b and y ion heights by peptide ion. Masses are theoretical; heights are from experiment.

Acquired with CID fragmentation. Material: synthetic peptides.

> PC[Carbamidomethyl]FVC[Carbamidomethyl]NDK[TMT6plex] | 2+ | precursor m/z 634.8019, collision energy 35
258.09 25 [b2]
376.28 40 [y1]
383.19 2 [y4 2+]
405.16 35 [b3]
491.30 17 [y2]
504.23 22 [b4]
506.26 2 [y6 2+]
586.28 14 [y7 2+]
605.35 36 [y3]
664.26 7 [b5]
765.38 100 [y4]
778.30 4 [b6]
864.44 45 [y5]
893.33 16 [b7]
1011.51 48 [y6]
1171.54 3 [y7]

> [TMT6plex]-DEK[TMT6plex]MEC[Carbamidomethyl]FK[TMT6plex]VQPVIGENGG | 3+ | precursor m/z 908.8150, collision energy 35
345.20 5 [b1]
416.25 3 [b3 2+]
433.17 2 [y5]
474.24 1 [b2]
481.77 2 [b4 2+]
546.25 9 [y6]
626.31 2 [b6 2+]
645.32 1 [y7]
699.84 1 [b7 2+]
742.37 16 [y8]
817.43 5 [y13 2+]
870.43 9 [y9]
878.47 23 [b8 2+]
881.95 2 [y14 2+]
928.01 26 [b9 2+]
969.50 1 [y10]
992.04 100 [b10 2+]
1040.56 4 [b11 2+]
1090.10 50 [b12 2+]
1091.58 10 [b5]
1126.10 2 [y16 2+]
1146.64 36 [b13 2+]
1175.15 8 [b14 2+]
1190.62 6 [y17 2+]
1239.67 14 [b15 2+]

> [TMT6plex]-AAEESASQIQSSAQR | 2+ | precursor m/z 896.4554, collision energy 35
301.21 28 [b1]
303.18 2 [y2]
372.24 27 [b2]
374.21 8 [y3]
395.21 2 [y7 2+]
461.25 12 [y4]
501.29 60 [b3]
548.28 34 [y5]
630.33 80 [b4]
676.34 35 [y6]
717.36 45 [b5]
788.40 52 [b6]
789.42 51 [y7]
875.43 39 [b7]
917.48 18 [y8]
1003.49 54 [b8]
1004.51 78 [y9]
1075.55 38 [y10]
1116.57 64 [b9]
1162.58 100 [y11]
1244.63 47 [b10]
1291.62 64 [y12]
1331.66 17 [b11]
1418.70 8 [b12]
1420.67 30 [y13]
1489.73 11 [b13]
1491.70 52 [y14]
1617.79 35 [b14]

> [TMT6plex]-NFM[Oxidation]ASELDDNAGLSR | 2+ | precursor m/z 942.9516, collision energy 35
491.28 11 [b2]
617.34 100 [y6]
732.36 78 [y7]
925.43 22 [b6]
960.47 22 [y9]
1089.52 33 [y10]
1153.54 44 [b8]
1176.55 11 [y11]
1247.59 11 [y12]
1268.57 44 [b9]

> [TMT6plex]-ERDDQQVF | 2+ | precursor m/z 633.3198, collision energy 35
265.15 3 [y2]
359.21 4 [b1]
373.19 39 [b4 2+]
393.21 1 [y3]
437.22 10 [b5 2+]
454.22 1 [y7 2+]
501.25 100 [b6 2+]
515.31 4 [b2]
521.27 5 [y4]
550.78 90 [b7 2+]
745.37 53 [b4]
873.43 4 [b5]
907.43 3 [y7]
1001.48 9 [b6]
1100.55 2 [b7]

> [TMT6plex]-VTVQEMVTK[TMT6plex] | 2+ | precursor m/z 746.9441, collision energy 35
329.24 45 [b1]
376.28 46 [y1]
430.29 44 [b2]
477.32 75 [y2]
482.77 2 [y6 2+]
529.35 43 [b3]
532.30 2 [y7 2+]
576.39 44 [y3]
657.41 48 [b4]
707.43 70 [y4]
786.46 67 [b5]
836.47 51 [y5]
917.50 52 [b6]
964.53 79 [y6]
1016.56 53 [b7]
1063.60 39 [y7]
1117.61 32 [b8]
1164.65 100 [y8]

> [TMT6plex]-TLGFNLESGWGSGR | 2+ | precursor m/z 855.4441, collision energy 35
319.17 1 [y3]
331.22 29 [b1]
376.19 12 [y4]
444.30 28 [b2]
501.32 26 [b3]
562.27 8 [y5]
619.29 16 [y6]
648.39 21 [b4]
690.34 2 [y13 2+]
706.33 100 [y7]
762.43 41 [b5]
835.37 27 [y8]
875.52 25 [b6]
948.45 24 [y9]
1004.56 93 [b7]
1062.50 34 [y10]
1091.59 18 [b8]
1148.61 24 [b9]
1209.56 23 [y11]
1266.59 80 [y12]
1334.69 18 [b10]
1379.67 49 [y13]
1391.72 8 [b11]
1478.75 6 [b12]
1535.77 14 [b13]